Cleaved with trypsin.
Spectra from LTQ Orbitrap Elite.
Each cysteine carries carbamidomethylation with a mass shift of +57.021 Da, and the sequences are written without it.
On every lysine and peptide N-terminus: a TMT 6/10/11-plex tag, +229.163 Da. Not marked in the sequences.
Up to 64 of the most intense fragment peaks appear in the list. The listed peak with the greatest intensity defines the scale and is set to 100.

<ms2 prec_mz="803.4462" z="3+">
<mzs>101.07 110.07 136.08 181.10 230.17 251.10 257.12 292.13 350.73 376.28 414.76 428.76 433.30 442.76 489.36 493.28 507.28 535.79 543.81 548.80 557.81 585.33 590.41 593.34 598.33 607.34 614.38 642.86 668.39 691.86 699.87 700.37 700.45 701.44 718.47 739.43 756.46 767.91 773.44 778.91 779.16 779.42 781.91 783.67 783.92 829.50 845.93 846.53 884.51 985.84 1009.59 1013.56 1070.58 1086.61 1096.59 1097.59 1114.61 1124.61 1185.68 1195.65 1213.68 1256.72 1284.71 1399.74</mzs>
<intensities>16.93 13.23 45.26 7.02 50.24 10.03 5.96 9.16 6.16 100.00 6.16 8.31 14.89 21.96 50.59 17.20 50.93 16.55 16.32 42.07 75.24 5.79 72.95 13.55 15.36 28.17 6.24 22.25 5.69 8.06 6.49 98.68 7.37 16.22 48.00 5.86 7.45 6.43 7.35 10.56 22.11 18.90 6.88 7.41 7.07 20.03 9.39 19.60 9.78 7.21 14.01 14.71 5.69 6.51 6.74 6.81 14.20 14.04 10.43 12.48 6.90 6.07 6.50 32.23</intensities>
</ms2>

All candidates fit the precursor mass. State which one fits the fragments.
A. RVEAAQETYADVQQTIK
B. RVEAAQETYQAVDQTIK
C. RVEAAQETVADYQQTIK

Answer: C
The b and y ions that match come to 15 for A, 13 for B and 25 for C.

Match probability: 0.99
Peak annotations: 101.07 imm Q; 136.08 imm Y; 230.17 intact tag; 257.12 QQ internal; 292.13 YQ internal; 350.73 y4-H2O 2+; 376.28 y1; 414.76 y5-H2O 2+; 442.76 b6 2+; 489.36 y2; 507.28 b7 2+; 548.80 b8-H2O 2+; 557.81 b8 2+; 590.41 y3; 598.33 y8 2+; 607.34 b9 2+; 614.38 b3; 642.86 b10 2+; 668.39 b4-NH3; 691.86 b11-NH3 2+; 700.37 b11 2+; 700.45 y4-H2O; 701.44 y4-NH3; 718.47 y4; 739.43 b5-NH3; 756.46 b5; 781.91 b12 2+; 829.50 y5-NH3; 845.93 b13 2+; 846.53 y5; 884.51 b6; 1009.59 y6; 1013.56 b7; 1086.61 a8; 1096.59 b8-H2O; 1097.59 b8-H2O isotope; 1114.61 b8; 1124.61 y7; 1185.68 a9; 1195.65 y8; 1213.68 b9; 1256.72 a10; 1284.71 b10; 1399.74 b11